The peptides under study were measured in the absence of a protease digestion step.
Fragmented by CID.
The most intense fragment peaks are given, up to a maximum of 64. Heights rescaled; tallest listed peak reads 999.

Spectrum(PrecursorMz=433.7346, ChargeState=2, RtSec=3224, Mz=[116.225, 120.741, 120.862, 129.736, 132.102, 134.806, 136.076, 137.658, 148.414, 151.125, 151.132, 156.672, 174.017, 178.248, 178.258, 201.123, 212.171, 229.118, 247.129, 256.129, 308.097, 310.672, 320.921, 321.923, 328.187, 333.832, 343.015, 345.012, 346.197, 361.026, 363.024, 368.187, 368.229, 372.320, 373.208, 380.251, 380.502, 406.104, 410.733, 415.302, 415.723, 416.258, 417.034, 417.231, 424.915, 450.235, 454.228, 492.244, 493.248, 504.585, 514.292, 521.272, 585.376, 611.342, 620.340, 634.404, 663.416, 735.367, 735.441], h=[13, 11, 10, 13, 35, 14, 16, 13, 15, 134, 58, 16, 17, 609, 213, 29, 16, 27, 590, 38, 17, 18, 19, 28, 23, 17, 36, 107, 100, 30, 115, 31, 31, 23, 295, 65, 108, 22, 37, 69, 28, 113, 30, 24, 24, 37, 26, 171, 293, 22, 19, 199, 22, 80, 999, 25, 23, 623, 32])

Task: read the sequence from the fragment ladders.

With m/z 433.7346 and charge 2+, the precursor has a neutral mass of 865.455 Da.

The y series goes from the C-terminus, and its starting value is water plus a proton (19.018):
y1 132.102: +113.084 = L/I
y2 247.129: +115.027 = D
y3 346.197: +99.068 = V
y4 417.231: +71.034 = A
y5 514.292: +97.061 = P
y6 611.342: +97.050 = P
Going from the last y ion to the whole peptide (MH+): 255.12 = a gap, not read here

The b series is read from the N-terminus and starts from a proton (1.007):
b? 256.129: +255.122 = a gap, not read here
b? 450.235: +194.106 = a mass that would fit P + P
b? 521.272: +71.037 = A
b? 620.340: +99.068 = V
b? 735.367: +115.027 = D
From the final b ion to the full peptide (MH+, water subtracted): 113.08 = L/I

Together the steps give (255.122 Da)PPAVDL, with each open stretch written as its mass. L stands for leucine or isoleucine, which have the same mass.

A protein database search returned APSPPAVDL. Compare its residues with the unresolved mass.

255.122: APS, 255.122 by calculation
The peptide's calculated mass is 865.455 Da.

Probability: 99%
Matched peaks:
- y1, 132.102
- y2-H2O, 229.118
- y2, 247.129
- b3, 256.129
- y3-H2O, 328.187
- y3, 346.197
- y4, 417.231
- b5, 450.235
- y5, 514.292
- b6, 521.272
- y6, 611.342
- b7, 620.340
- b8, 735.367